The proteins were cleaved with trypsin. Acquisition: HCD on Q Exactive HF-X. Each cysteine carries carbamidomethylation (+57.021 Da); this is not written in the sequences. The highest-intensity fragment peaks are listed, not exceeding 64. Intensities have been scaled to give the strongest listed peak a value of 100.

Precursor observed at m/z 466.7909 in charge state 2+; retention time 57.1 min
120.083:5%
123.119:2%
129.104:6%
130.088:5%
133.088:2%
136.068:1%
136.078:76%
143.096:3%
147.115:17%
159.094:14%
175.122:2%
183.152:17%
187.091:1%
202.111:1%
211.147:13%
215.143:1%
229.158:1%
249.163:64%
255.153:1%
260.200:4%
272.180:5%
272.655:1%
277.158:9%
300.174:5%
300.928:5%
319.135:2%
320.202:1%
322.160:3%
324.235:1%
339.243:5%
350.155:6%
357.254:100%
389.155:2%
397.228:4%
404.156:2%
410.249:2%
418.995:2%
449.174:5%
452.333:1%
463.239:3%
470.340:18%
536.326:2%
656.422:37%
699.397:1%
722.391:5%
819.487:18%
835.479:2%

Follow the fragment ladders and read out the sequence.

Given a precursor m/z of 466.7909 and a charge of 2+, the neutral mass equals 931.567 Da.

y ladder from the C-terminus, baseline water + proton = 19.018:
y1 147.115: +128.097 = K
y2 260.200: +113.085 = L/I
y3 357.254: +97.054 = P
y4 470.340: +113.086 = L/I
y5 656.422: +186.082 = W
y6 819.487: +163.065 = Y
From the last y ion to the whole peptide (MH+): 113.09 = L/I

The b ions, taken from the N-terminus, build up from a proton (1.007):
b2 277.158: +276.151 = a gap (could be L/I + Y, in either order)
b3 463.239: +186.081 = W

Peptide matched to the spectrum: LYWLPIK, computed mass 931.553 Da. The ladders do not distinguish L from I.

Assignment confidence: 99%
Peak assignments:
147.115	y1
260.200	y2
357.254	y3
470.340	y4
656.422	y5
819.487	y6
410.249	y6++
277.158	b2
463.239	b3
129.104	y1-H2O
130.088	y1-NH3
339.243	y3-H2O
320.202	y5-NH3++
249.163	a2
183.152	int. LP-CO
211.147	int. LP
272.180	int. WL-CO
300.174	int. WL
322.160	int. YW-CO
324.235	int. LPI
350.155	int. YW
397.228	int. WLP
136.078	immonium Y
159.094	immonium W